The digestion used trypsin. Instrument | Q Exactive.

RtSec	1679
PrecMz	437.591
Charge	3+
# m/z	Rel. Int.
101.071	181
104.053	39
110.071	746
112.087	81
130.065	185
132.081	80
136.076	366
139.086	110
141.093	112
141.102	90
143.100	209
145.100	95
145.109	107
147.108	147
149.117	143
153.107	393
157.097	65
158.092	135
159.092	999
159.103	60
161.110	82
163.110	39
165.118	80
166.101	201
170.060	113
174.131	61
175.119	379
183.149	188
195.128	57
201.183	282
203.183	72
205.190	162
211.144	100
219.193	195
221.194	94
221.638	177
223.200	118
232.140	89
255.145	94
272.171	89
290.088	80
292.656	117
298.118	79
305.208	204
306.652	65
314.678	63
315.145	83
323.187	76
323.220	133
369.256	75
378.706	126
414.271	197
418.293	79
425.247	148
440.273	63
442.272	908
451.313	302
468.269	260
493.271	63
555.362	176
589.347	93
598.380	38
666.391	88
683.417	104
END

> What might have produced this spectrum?
[iTRAQ8plex]-HWQIPLGR 95%

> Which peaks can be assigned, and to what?
mz,ion
175.119,y1
232.140,y2
555.362,y5
683.417,y6
442.272,b1
221.638,b1++
314.678,b2++
378.706,b3++
158.092,y1-NH3
425.247,y4-NH3
666.391,y6-NH3
414.271,a1
183.149,internal-IP-CO
211.144,internal-IP
315.145,internal-WQ
101.071,imm Q
110.071,imm H
112.087,imm R-NH3
159.092,imm W

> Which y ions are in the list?
y1, y2, y5 and y6.